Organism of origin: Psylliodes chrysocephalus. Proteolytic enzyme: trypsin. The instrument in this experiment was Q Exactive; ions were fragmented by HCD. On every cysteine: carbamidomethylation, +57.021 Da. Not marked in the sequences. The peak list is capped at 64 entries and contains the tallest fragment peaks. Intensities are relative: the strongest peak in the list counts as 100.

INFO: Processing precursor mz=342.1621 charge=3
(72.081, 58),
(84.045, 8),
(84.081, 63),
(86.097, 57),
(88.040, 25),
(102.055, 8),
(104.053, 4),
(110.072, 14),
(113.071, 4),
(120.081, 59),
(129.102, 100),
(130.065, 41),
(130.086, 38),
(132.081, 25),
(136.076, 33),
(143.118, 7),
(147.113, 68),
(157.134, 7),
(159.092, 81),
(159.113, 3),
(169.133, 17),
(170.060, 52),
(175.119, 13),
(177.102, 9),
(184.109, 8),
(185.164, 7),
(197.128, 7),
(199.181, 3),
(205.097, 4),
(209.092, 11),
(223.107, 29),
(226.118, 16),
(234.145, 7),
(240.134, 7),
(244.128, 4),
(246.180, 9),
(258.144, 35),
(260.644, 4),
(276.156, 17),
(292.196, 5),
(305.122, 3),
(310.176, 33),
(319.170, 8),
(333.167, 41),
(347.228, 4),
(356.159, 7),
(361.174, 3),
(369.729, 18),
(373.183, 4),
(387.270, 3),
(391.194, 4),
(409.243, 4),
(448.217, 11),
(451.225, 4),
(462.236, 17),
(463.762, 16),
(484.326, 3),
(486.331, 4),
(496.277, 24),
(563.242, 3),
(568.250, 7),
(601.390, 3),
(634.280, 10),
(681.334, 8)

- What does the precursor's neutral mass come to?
  1023.464 Da, i.e. (m/z − 1.00728) × 3.

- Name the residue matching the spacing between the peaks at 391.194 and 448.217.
  The distance between the peaks is 57.023, which fits the residue mass of glycine (G), 57.021.

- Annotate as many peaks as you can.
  {"y1": 147.113, "y2": 276.156, "y3": 462.236, "y5": 634.280, "b2": 244.128, "b3": 391.194, "b4": 448.217, "b5": 563.242, "y1-H2O": 129.102, "y1-NH3": 130.086, "y2-H2O": 258.144, "y3-NH3(2+)": 223.107, "b2-H2O": 226.118, "b3-H2O": 373.183, "a1": 88.040, "imm E-H2O": 84.045, "imm K-NH3": 84.081, "imm E": 102.055, "imm F": 120.081, "imm W": 159.092}

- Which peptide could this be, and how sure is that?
  DKFGDWEK
Certainty: very strong
Other contenders: none in contention

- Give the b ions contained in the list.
  b2, b3, b4 and b5.

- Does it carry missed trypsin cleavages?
  Count: 1. Location: after K2.